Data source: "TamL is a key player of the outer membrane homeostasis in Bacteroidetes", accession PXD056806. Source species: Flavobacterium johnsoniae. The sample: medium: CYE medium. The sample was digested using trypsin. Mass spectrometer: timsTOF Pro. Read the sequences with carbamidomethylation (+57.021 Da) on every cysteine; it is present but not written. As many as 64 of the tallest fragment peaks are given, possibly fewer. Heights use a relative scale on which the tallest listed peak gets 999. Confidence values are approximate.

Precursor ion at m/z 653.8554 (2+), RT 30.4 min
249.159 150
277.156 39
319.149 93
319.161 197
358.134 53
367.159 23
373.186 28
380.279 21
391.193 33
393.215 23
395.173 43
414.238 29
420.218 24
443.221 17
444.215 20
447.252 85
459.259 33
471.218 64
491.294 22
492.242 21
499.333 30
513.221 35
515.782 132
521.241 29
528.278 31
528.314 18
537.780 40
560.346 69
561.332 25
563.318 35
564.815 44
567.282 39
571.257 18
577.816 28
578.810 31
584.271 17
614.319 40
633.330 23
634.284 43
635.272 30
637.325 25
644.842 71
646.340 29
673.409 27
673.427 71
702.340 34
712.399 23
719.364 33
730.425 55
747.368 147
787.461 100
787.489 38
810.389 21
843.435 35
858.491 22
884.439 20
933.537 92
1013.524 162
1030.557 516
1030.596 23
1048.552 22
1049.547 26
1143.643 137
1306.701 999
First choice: YINENLIKGDK, 99%
Modified residues: none; Error: +2.6 ppm; Matched intensity: 71%; Backbone bonds with an ion: 8 of 10; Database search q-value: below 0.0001; Protein: Aminopeptidase N (SAMN05444388_101383, A0A1M5GEV9); Position in protein: 441-451; Order not shown by the fragments: G9-K11
Fragment assignments: y3 319.161; y4 447.252; y5 560.346; y6 673.427; y7 787.461; y9 1030.557; y9^2 515.782; y10 1143.643; b2 277.156; b3 391.193; b5 634.284; b6 747.368; y9-NH3 1013.524; y10-H2O^2 563.318; b3-H2O 373.186; b7-NH3 843.435; a2 249.159; precursor-H2O^2 644.842; precursor 1306.701; int NEN 358.134; int IKGD 414.238; int INEN 471.218